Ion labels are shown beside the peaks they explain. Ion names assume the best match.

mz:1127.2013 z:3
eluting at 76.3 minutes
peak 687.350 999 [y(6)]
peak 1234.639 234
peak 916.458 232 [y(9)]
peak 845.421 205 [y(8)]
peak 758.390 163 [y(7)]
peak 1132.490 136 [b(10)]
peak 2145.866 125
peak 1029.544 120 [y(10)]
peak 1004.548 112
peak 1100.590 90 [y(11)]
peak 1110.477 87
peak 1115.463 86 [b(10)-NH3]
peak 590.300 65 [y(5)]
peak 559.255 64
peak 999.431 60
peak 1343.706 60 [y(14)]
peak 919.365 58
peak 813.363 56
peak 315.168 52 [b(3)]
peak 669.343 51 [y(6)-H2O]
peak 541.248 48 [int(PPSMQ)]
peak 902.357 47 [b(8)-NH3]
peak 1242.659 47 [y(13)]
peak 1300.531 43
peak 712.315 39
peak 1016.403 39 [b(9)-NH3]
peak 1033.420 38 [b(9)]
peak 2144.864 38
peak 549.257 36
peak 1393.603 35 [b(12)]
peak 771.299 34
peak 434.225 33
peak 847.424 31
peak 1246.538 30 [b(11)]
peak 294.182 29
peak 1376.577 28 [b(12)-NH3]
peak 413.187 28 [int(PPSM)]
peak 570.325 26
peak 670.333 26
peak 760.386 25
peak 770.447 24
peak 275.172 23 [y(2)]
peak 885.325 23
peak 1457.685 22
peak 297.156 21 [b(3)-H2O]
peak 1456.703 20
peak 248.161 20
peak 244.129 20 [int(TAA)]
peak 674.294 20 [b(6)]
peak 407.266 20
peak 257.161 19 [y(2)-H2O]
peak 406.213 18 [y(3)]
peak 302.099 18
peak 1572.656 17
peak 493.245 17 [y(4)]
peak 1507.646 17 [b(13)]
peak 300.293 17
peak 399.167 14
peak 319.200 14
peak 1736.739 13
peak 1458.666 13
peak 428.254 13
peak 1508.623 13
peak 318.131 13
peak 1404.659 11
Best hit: VNTMNNNMNVNFNNNSTLTAAALASAPPSMQK
Chance of being right: 99%
Alternatives: n/a
Formula: C139H227N43O49S3
Calculated mass: 3378.5755 Da
Protein match: Polyadenylate-binding protein (PF3D7_1224300, Q8I5H4)
Location: 785-816
Taxon: Plasmodium falciparum
Residues whose order the peaks leave open: V1-T3, M4-N6, N7-N9, N14-L18, Q31-K32

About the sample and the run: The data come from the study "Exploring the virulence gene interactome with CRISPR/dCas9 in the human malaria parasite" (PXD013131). Organism: Plasmodium falciparum 3D7. Formaldehyde cross-linked ring-stage parasites, nuclear chromatin sonicated, anti-HA immunoprecipitation of dCas9-3HA, on-bead trypsin/LysC digestion, C18 StageTip desalting; nanoLC-MS/MS data-dependent label-free on Q Exactive HF-X. The proteins were cleaved with trypsin. Spectra were recorded on Q Exactive HF-X using HCD fragmentation.